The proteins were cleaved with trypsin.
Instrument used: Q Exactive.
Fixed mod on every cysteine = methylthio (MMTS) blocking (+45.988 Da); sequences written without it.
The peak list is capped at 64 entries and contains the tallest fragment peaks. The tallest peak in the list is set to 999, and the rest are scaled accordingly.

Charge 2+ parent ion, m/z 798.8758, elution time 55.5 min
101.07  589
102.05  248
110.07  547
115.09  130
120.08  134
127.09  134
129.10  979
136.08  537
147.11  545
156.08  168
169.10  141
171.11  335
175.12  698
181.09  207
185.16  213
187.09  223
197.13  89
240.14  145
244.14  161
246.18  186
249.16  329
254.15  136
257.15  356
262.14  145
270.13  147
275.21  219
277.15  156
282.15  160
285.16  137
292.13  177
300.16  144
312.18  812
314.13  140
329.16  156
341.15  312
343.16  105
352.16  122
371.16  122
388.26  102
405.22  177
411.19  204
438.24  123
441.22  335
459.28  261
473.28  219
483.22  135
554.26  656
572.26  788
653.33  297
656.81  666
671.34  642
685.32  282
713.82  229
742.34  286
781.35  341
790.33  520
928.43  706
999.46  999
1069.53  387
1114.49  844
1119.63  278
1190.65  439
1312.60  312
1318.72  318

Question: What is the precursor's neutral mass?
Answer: 1595.737 Da, where the mass equals 2 times (m/z − 1.00728).

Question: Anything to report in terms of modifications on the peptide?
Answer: No, there is none to report.

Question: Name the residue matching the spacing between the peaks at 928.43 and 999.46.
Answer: Between the peaks lies a gap of 71.03, matching alanine (A), for which the residue mass is 71.04.

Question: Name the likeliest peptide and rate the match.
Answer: LGGGPTDAQEVMEHR (near certain, 99%)

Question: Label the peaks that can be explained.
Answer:
m/z 175.12: y1
m/z 312.18: y2
m/z 441.22: y3
m/z 572.26: y4
m/z 671.34: y5
m/z 928.43: y7
m/z 999.46: y8
m/z 1114.49: y9
m/z 1312.60: y11
m/z 656.81: y11(2+)
m/z 685.32: y12(2+)
m/z 713.82: y13(2+)
m/z 742.34: y14(2+)
m/z 171.11: b2
m/z 285.16: b4
m/z 653.33: y5-18
m/z 371.16: GPTD internal
m/z 110.07: imm H

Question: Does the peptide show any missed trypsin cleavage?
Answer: Zero.